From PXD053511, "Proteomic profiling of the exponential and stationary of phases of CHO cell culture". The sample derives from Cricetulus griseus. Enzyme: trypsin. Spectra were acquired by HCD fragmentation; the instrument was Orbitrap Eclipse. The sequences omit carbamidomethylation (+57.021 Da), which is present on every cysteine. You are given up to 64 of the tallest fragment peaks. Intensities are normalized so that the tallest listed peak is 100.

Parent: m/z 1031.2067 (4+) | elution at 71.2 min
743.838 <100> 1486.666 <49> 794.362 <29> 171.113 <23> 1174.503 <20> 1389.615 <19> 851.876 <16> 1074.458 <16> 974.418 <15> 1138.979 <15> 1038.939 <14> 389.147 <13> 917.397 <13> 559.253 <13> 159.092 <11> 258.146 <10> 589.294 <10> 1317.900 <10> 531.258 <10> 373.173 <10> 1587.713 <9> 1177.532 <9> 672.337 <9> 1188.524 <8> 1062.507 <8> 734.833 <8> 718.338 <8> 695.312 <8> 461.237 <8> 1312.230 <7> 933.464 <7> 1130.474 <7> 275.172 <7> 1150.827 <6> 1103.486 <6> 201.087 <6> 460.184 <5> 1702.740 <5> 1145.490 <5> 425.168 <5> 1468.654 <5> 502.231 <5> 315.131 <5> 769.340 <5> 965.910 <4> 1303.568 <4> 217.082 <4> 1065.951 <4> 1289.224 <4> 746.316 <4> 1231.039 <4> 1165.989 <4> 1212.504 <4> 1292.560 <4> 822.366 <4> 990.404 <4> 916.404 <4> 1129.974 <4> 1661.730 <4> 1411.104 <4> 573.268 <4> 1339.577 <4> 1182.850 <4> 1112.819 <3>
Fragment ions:
m/z 159.09: imm W
m/z 171.11: b2
m/z 201.09: internal AE
m/z 217.08: internal SE
m/z 258.15: b3
m/z 275.17: y2
m/z 315.13: internal AEN
m/z 373.17: b4
m/z 389.15: internal SDW
m/z 425.17: internal PPDD
m/z 461.24: y4
m/z 502.23: internal SDWI
m/z 531.26: a5
m/z 559.25: b5
m/z 589.29: y6
m/z 672.34: b6
m/z 695.31: y13++
m/z 718.34: y7
m/z 734.83: y14-H2O++
m/z 743.84: y14++
m/z 794.36: y15++
m/z 822.37: b15-H2O++
m/z 851.88: y16++
m/z 916.40: b8
m/z 917.40: y17++
m/z 933.46: y9
m/z 965.91: y18-NH3++
m/z 974.42: y18++
m/z 1038.94: y19++
m/z 1062.51: y10
m/z 1065.95: y20-NH3++
m/z 1074.46: y20++
m/z 1129.97: y21-H2O++
m/z 1130.47: y21-NH3++
m/z 1138.98: y21++
m/z 1150.83: y32+++
m/z 1165.99: y22-NH3++
m/z 1174.50: y22++
m/z 1177.53: y11
m/z 1188.52: y33+++
m/z 1231.04: y23++
m/z 1292.56: y12
m/z 1317.90: y36+++
m/z 1389.62: y13
m/z 1411.10: y27++
m/z 1468.65: y14-H2O
m/z 1486.67: y14
m/z 1587.71: y15
m/z 1661.73: b15
m/z 1702.74: y16
Possible sequences:
1) AVSDWIDEQEKGSSELAEAENMDTPPDDESKEGAGEQK (prob. 99%)
PTMs: none
Monoisotopic mass: 4120.7815 Da
Mass error: +3.9 ppm
Share of listed intensity explained: 90%
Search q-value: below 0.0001
Observed mass: 4120.798 Da
Order taken from the database: A1-V2, D7-E8, Q9-K11, G12-E15, S30-K31, G33-A34, G35-E36, Q37-K38